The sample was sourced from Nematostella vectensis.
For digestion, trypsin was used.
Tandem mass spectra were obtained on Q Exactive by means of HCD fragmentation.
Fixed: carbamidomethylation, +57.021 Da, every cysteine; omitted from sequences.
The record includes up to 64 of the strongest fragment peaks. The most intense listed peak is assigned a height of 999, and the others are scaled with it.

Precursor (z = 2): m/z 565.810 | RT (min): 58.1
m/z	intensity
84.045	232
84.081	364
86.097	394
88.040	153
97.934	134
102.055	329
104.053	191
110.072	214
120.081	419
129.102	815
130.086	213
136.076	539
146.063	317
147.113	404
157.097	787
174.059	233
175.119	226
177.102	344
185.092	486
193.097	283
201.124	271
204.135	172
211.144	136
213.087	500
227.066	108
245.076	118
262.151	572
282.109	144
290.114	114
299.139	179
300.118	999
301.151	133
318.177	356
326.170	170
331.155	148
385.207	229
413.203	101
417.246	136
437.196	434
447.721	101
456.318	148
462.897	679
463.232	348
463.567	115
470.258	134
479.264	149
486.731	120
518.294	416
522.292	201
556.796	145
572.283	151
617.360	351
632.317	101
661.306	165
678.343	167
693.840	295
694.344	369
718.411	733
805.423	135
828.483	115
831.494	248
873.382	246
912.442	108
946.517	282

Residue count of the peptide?
It has 11 residues.

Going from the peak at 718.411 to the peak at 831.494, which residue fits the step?
A gap of 113.083 fits leucine or isoleucine (L/I), residue mass 113.084.

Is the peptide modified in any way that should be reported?
No modification to report.

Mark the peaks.
147.113 y1
204.135 y2
318.177 y3
417.246 y4
518.294 y5
617.360 y6
718.411 y7
831.494 y8
946.517 y9
522.292 y10++
185.092 b2
300.118 b3
413.203 b4
129.102 y1-H2O
130.086 y1-NH3
301.151 y3-NH3
282.109 b3-H2O
157.097 a2
385.207 a4
556.796 prec-H2O++
326.170 int(PDL)
84.081 imm. K-NH3
86.097 imm. L/I
88.040 imm. D

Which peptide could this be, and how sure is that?
SPDLTVTVNGK
Match probability: 0.99

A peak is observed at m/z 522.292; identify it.
That's y10++ at m/z 522.292, in other words the last 10 residues (PDLTVTVNGK), charge 2+.